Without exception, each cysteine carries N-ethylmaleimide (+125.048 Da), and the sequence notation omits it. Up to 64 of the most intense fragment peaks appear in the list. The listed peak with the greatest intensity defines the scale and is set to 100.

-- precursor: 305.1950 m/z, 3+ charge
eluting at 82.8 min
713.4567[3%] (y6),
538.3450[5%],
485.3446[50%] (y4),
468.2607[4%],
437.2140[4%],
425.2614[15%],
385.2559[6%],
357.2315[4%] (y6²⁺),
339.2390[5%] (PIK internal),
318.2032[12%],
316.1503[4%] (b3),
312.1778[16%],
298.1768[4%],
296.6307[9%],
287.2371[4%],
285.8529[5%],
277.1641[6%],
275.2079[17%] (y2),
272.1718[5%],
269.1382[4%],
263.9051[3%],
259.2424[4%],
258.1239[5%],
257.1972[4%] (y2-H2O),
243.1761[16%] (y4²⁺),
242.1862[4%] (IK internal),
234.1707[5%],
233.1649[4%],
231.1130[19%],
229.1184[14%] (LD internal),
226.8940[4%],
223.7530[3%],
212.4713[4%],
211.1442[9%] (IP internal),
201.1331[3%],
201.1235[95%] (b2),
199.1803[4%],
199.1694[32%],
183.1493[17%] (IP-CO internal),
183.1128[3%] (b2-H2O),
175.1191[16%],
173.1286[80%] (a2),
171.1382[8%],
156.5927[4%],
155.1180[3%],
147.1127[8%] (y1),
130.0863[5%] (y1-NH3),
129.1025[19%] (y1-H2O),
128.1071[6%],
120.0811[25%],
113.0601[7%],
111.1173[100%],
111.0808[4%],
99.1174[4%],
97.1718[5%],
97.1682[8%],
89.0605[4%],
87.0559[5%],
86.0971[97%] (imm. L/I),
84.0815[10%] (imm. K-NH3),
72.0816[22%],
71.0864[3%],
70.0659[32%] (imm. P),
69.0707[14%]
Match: SLDIPIKK - very strong
Elemental formula: C42H76N10O12; Monoisotopic mass: 912.5644 Da; Protein: Symplekin (Sym, Q8MSU4); Residues: 825-832; Residues the ladder does not order: S1-L2, P5-I6

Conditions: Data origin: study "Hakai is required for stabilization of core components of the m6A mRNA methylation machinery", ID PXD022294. Derived from Drosophila melanogaster. Sample details: strain: S2R+; material: cells; genotype: control knockdown (lacZ dsRNA). Proteins were subjected to digestion with trypsin. Measured on Q Exactive Plus (HCD).